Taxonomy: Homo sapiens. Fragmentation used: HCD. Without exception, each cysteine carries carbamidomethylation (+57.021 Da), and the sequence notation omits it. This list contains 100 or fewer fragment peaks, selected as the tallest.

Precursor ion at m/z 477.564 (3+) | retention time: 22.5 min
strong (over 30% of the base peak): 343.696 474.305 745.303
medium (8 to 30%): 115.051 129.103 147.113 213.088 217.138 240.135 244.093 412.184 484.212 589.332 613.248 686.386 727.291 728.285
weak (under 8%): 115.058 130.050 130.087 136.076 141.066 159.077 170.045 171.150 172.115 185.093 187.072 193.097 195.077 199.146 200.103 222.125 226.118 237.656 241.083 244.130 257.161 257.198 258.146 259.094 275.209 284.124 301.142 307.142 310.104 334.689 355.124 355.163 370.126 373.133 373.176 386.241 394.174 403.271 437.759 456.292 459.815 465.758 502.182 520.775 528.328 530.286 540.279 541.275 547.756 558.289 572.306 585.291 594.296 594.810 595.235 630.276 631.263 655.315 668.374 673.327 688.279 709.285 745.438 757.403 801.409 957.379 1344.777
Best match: GGEEEKDPDAQKK
Confidence: high
Other contenders: none in contention
Modifications: none; Elemental formula: C58H95N17O25; Monoisotopic mass: 1429.6685 Da; Matched intensity: 82%; Bond coverage: 11 of 12; Source protein: Complexin-2 (CPLX2, Q6PUV4); Protein's organism: Homo sapiens; Precursor neutral mass: 1429.670 Da; Order not shown by the fragments: none
Assignments: 147.113 is y(1) | 275.209 is y(2) | 403.271 is y(3) | 474.305 is y(4) | 237.656 is y(4)^2 | 589.332 is y(5) | 686.386 is y(6) | 343.696 is y(6)^2 | 801.409 is y(7) | 594.296 is y(10)^2 | 115.051 is b(2) | 244.093 is b(3) | 373.133 is b(4) | 502.182 is b(5) | 630.276 is b(6) | 745.303 is b(7) | 957.379 is b(9) | 129.103 is y(1)-H2O | 130.087 is y(1)-NH3 | 257.198 is y(2)-H2O | 386.241 is y(3)-NH3 | 456.292 is y(4)-H2O | 572.306 is y(5)-NH3 | 668.374 is y(6)-H2O | 334.689 is y(6)-H2O^2 | 520.775 is y(9)-H2O^2 | 585.291 is y(10)-H2O^2 | 355.124 is b(4)-H2O | 613.248 is b(6)-NH3 | 727.291 is b(7)-H2O | 728.285 is b(7)-NH3 | 159.077 is int GE-CO | 185.093 is int DP-CO | 187.072 is int GE | 200.103 is int AQ | 213.088 is int DP | 240.135 is int EK-H2O | 241.083 is int EE-H2O | 244.130 is int KD | 257.161 is int QK | 258.146 is int EK | 259.094 is int EE | 284.124 is int PDA | 412.184 is int PDAQ | 540.279 is int PDAQK